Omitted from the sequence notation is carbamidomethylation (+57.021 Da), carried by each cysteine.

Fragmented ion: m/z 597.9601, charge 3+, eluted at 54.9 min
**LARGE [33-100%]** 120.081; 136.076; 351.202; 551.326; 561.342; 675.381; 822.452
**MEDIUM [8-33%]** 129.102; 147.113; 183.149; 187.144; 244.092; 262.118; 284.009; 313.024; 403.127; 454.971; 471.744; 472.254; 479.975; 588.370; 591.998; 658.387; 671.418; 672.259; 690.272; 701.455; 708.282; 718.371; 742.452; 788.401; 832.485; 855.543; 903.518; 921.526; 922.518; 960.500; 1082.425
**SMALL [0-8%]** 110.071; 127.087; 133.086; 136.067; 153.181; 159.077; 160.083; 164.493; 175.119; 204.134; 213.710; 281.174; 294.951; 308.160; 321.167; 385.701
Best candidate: ESGM(+15.99)SSLYVFNPIFGK
Conf.: near certain
Alternative assignments: none found
Modified residues: oxidation on M4
Elemental formula: C82H122N18O25S
Error: +2.0 ppm
Explained intensity: 55%
Bond coverage: 9 of 15
Protein match: ER membrane protein complex subunit 1 (EMC1, Q8N766)
Residues whose order the peaks leave open: E1-S2, G3-L7, P12-I13
Annotated peaks: y1 +K 147.113 | y2 +G 204.134 | y3 +F 351.202 | y5 +PI 561.342 | y5^2+ 281.174 | y6 +N 675.381 | y7 +F 822.452 | y8 +V 921.526 | y14^2+ 788.401 | b7 708.282 | y1-H2O 129.102 | b4-H2O 403.127 | b7-H2O 690.272 | internal FN 262.118 | internal FNPI 472.254 | imm F 120.081 | imm Y 136.076

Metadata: Taxon: Homo sapiens. Digest: trypsin. Fragmentation: HCD.